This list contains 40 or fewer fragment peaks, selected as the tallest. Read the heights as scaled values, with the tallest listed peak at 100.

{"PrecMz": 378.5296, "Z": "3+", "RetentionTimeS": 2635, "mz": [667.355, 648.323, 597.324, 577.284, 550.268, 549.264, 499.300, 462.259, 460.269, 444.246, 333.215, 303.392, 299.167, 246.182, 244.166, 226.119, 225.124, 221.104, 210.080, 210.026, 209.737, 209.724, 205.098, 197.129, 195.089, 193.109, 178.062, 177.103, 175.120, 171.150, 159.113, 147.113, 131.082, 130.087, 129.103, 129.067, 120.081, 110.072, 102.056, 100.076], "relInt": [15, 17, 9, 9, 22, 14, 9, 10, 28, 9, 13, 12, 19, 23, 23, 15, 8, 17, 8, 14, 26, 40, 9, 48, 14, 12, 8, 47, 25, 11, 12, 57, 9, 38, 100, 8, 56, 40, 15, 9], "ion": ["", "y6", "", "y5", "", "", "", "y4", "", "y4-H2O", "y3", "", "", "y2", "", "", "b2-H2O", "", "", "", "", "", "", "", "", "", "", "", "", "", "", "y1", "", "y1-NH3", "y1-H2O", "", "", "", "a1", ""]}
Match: ELDKADESVK 99%
PTMs: none
Molecular formula: C47H80N12O20
Theoretical neutral mass: 1132.5612 Da
Backbone bonds with an ion: 6 of 9
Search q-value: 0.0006
Source protein: Small ribosomal subunit protein uS15m (bonsai, Q8WTC1)
Protein's organism: Drosophila melanogaster
Measured neutral mass: 1132.567 Da

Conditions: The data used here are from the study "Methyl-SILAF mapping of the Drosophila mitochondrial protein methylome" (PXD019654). Sample: Drosophila melanogaster. Cleavage enzyme: trypsin. Fragmentation | HCD.